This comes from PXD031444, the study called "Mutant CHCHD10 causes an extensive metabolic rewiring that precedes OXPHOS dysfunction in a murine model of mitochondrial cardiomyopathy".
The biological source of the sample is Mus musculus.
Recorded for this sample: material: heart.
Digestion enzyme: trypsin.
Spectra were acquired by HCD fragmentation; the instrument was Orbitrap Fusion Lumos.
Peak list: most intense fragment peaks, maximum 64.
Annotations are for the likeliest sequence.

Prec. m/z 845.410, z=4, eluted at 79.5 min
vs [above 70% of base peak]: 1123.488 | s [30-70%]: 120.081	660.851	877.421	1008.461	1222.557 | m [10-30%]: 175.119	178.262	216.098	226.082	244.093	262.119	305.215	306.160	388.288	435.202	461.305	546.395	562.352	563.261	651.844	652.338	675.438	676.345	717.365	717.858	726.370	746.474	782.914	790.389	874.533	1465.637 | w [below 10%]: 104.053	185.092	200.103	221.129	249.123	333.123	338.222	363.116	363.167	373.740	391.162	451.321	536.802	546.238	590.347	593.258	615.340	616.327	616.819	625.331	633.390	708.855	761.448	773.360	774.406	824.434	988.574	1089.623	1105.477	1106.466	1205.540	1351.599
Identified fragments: 175.119: y1 +R | 306.160: y2 +M | 435.202: y3 +E | 563.261: y4 +Q | 676.345: y5 +I | 790.389: y6 +N | 877.421: y7 +S | 1008.461: y8 +M | 1123.488: y9 +D | 1222.557: y10 +V | 1351.599: y11 +E | 1465.637: y12 +N | 546.395: b2 +LK(+304.21) | 675.438: b3 +E | 338.222: b3^2 | 746.474: b4 +A | 373.740: b4^2 | 874.533: b5 +Q | 988.574: b6 +N | 1089.623: b7 +T | 625.331: b8^2 +C(+57.02) | 660.851: b9^2 +A | 726.370: b10^2 +M | 782.914: b11^2 +L | 546.238: y4-NH3 | 773.360: y6-NH3 | 1105.477: y9-H2O | 1106.466: y9-NH3 | 1205.540: y10-NH3 | 536.802: b7-NH3^2 | 616.327: b8-H2O^2 | 616.819: b8-NH3^2 | 651.844: b9-H2O^2 | 652.338: b9-NH3^2 | 717.365: b10-H2O^2 | 717.858: b10-NH3^2 | 774.406: b11-NH3^2 | 824.434: b12-H2O^2 | 200.103: internal AQ | 216.098: internal NT | 221.129: internal TF-CO | 226.082: internal NE-H2O | 244.093: internal NE | 249.123: internal TF | 262.119: internal FN | 333.123: internal TC(+57.02)A | 363.116: internal C(+57.02)AM | 363.167: internal TFN | 391.162: internal FNE | 562.352: internal K(+304.21)E | 633.390: internal K(+304.21)EA | 761.448: internal K(+304.21)EAQ | 104.053: M immonium | 120.081: F immonium | 305.215: whole tag
Top candidate: LK(+304.21)EAQNTC(+57.02)AMLTTFNEVDMSNIQEMR, probable
PTMs: a TMTpro tag on K2 and carbamidomethylation on C8
Formula: C134[13C]7H233N37[15N]2O48S4
Calculated mass: 3377.6049 Da
Explained intensity: 91%
Bond coverage: 22 of 25
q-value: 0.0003
Observed mass: 3377.611 Da